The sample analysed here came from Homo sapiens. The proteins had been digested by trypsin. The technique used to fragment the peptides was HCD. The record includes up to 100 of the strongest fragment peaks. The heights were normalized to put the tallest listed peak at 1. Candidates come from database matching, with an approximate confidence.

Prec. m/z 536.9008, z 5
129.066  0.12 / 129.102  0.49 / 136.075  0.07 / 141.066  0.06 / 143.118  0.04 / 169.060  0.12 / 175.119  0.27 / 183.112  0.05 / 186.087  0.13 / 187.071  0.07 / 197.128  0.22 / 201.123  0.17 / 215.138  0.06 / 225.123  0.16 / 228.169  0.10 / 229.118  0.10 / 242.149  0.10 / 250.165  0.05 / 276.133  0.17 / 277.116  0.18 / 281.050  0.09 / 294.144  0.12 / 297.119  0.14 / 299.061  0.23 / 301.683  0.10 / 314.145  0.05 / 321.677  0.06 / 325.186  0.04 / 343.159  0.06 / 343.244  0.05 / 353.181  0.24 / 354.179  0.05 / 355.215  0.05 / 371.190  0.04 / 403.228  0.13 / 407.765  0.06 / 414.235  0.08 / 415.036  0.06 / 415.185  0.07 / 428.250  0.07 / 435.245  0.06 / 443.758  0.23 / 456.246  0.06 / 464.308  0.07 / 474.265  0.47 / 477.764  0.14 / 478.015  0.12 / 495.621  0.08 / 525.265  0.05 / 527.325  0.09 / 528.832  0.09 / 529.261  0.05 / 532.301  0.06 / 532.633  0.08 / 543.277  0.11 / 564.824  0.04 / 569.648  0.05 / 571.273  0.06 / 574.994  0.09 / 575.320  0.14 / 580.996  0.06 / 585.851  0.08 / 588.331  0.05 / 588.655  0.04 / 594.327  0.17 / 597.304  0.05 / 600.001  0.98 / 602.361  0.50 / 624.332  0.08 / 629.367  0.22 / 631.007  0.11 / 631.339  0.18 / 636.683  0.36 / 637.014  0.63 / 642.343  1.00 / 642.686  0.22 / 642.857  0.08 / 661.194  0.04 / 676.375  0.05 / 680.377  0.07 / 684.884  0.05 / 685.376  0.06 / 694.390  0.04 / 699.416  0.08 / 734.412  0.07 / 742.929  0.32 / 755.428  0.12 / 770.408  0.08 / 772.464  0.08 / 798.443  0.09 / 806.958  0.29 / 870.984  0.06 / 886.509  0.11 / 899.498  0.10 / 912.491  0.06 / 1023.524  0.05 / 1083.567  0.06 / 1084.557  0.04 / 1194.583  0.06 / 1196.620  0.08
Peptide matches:
1. VKGEIDIQGQQSLRLENGIKAVER, 99%
Chemical formula: C114H198N36O38; Calculated mass: 2679.4668 Da; Mass error: +0.3 ppm; Matched intensity: 55%; Bonds covered: 17 of 23; Protein's organism: Homo sapiens; Precursor neutral mass: 2679.468 Da; Order not fixed by the main ion series: V1-K2, G3-E4, L13-R14, L15-E16, G18-I19, V22-E23
Peaks accounted for:
169.060  GE-H2O internal
175.119  y1+
183.112  SL-H2O internal
186.087  QG internal
187.071  GE internal
201.123  SL internal
228.169  b2+
229.118  ID internal
242.149  IQ internal
301.683  y5++
314.145  QGQ internal
321.677  b6++
403.228  y3+
414.235  b4+
428.250  KGEI internal
435.245  y8-NH3++
443.758  y8++
474.265  y4+
495.621  y13+++
527.325  b5+
564.824  y10++
580.996  y15+++
600.001  y16+++
602.361  y5+
624.332  b6-H2O+
637.014  b17+++
642.343  b6+
642.686  y17+++
680.377  y18+++
699.416  y12++
734.412  y13-NH3++
742.929  y13++
755.428  b7+
772.464  y7+
798.443  y14-NH3++
806.958  y14++
870.984  y15++
886.509  y8+
899.498  y16++
1196.620  b11+